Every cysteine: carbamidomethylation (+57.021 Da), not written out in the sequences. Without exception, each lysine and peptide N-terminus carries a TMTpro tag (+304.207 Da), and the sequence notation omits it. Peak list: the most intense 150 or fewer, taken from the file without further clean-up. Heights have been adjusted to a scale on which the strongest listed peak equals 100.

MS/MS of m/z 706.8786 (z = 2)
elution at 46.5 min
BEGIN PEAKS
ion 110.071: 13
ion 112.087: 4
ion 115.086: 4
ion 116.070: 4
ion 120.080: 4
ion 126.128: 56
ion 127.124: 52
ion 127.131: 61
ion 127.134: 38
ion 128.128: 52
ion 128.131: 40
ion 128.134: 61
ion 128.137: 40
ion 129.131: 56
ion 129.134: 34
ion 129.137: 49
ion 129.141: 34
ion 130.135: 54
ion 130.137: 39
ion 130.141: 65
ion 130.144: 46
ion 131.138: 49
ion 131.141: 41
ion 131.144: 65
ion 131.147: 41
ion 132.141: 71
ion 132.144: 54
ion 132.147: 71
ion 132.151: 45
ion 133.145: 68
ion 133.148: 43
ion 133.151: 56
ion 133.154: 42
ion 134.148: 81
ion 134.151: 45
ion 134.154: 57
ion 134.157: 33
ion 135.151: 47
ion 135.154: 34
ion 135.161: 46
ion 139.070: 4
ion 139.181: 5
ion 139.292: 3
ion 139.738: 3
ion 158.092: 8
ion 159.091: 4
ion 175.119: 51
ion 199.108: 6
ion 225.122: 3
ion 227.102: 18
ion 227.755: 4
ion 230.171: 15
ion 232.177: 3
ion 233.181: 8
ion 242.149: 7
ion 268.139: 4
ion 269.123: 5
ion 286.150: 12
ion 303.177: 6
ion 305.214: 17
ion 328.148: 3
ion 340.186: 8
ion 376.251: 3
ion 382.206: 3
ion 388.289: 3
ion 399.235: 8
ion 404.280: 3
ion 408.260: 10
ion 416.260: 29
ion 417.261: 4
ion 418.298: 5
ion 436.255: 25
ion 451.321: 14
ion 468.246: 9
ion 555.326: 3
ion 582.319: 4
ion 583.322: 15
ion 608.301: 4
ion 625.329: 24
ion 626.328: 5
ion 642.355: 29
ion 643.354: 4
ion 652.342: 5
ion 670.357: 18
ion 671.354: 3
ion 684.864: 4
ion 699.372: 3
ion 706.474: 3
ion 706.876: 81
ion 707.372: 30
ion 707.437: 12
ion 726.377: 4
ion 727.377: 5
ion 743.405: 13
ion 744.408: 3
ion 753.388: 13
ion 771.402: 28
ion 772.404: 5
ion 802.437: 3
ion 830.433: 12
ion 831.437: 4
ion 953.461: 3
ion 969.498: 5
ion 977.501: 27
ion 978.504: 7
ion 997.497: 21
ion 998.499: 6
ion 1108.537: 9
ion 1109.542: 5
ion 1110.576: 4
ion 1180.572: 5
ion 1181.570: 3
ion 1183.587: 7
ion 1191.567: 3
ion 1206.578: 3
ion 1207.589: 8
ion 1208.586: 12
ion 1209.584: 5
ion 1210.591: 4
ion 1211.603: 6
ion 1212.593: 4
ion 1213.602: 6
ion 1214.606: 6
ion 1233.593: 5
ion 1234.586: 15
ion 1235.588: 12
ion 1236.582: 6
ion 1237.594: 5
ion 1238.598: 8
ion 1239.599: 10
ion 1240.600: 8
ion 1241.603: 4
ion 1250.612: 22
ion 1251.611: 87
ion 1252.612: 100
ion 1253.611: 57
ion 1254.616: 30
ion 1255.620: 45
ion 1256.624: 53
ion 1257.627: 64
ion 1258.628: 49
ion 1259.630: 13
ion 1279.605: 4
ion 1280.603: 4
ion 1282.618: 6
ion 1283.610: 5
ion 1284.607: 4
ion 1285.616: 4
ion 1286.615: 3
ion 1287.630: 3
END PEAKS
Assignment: MFSTPELQR (99%)
Mods: only the fixed ones
Calculated mass: 1411.7454 Da
Species: Homo sapiens
Precursor neutral mass: 1411.743 Da
What each peak is: 706.876 -> prec++, 134.148 -> reporter, 132.147 -> reporter, 132.141 -> reporter, 133.145 -> reporter, 130.141 -> reporter, 131.144 -> reporter, 128.134 -> reporter, 127.131 -> reporter, 134.154 -> reporter, 126.128 -> reporter, 129.131 -> reporter, 133.151 -> reporter, 130.135 -> reporter, 132.144 -> reporter, 127.124 -> reporter, 128.128 -> reporter, 175.119 -> y1, 129.137 -> reporter, 131.138 -> reporter, 135.151 -> reporter, 130.144 -> reporter, 135.161 -> reporter, 132.151 -> reporter, 134.151 -> reporter, 133.148 -> reporter, 133.154 -> reporter, 131.141 -> reporter, 131.147 -> reporter, 128.131 -> reporter, 128.137 -> reporter, 130.137 -> reporter, 127.134 -> reporter, 129.141 -> reporter, 129.134 -> reporter, 135.154 -> reporter, 134.157 -> reporter, 707.372 -> prec++ M+1, 416.260 -> y3, 642.355 -> y5, 771.402 -> b4, 977.501 -> y8, 436.255 -> b1, 625.329 -> y5-NH3, 997.497 -> b6, 670.357 -> b3, 305.214 -> whole tag, 583.322 -> b2, 743.405 -> y6, 753.388 -> b4-H2O, 286.150 -> y2-NH3, 830.433 -> y7, 408.260 -> a1, 468.246 -> int PELQ, 399.235 -> y3-NH3, 158.092 -> y1-NH3, 340.186 -> int PEL, 978.504 -> y8 M+1, 303.177 -> y2, 998.499 -> b6 M+1, 772.404 -> b4 M+1, 626.328 -> y5-NH3 M+1, 652.342 -> b3-H2O, 969.498 -> a6, 112.087 -> immonium R-NH3, 831.437 -> y7 M+1, 120.080 -> immonium F, 726.377 -> y6-NH3, 1110.576 -> b7, 643.354 -> y5 M+1, 417.261 -> y3 M+1, 555.326 -> a2, 328.148 -> int TPE, 671.354 -> b3 M+1, 744.408 -> y6 M+1

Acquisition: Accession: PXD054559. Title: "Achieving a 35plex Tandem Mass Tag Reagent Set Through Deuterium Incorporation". Biological source: Homo sapiens. Experimental condition: material: cells. Digestion enzyme: trypsin. Precursors were fragmented using HCD.